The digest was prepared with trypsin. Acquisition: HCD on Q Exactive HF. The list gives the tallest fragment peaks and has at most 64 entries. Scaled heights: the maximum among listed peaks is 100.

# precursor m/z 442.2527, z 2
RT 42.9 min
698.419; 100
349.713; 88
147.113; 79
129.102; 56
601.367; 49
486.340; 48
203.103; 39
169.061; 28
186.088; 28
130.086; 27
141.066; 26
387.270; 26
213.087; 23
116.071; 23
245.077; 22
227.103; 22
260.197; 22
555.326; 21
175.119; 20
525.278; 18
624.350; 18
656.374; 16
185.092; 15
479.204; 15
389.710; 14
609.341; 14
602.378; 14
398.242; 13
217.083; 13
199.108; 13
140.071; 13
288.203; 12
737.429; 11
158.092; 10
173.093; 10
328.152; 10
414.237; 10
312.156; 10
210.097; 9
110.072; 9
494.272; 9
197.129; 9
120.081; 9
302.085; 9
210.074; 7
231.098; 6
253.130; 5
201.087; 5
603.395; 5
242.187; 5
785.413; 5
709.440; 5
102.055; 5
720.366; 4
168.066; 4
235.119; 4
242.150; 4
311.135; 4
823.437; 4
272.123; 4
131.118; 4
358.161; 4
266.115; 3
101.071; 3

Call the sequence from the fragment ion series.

Precursor (2+) at m/z 442.2527: neutral mass 882.491 Da.

y series, C-terminal end first, starting from the mass of water plus a proton (19.018):
y1 175.119: +156.101 = R
y2 288.203: +113.084 = L/I
y3 387.270: +99.067 = V
y4 486.340: +99.070 = V
y5 601.367: +115.027 = D
y6 698.419: +97.052 = P
How far from the last y ion to MH+? 185.08 = a mass that would fit A + N, or G + Q

What the steps support is [185.08 Da]PDVVLR; they leave the rest open. L stands for leucine or isoleucine, which have the same mass.

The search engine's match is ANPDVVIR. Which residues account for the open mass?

Gap 185.08 -> AN (185.080)
Whole peptide: calculated 882.492 Da, measured 882.491.

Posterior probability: 0.99
Peaks accounted for:
- 158.092: a2
- 169.061: b2-NH3
- 175.119: y1
- 186.088: b2
- 266.115: b3-NH3
- 288.203: y2
- 312.156: PDV internal
- 349.713: y6²⁺
- 387.270: y3
- 486.340: y4
- 601.367: y5
- 698.419: y6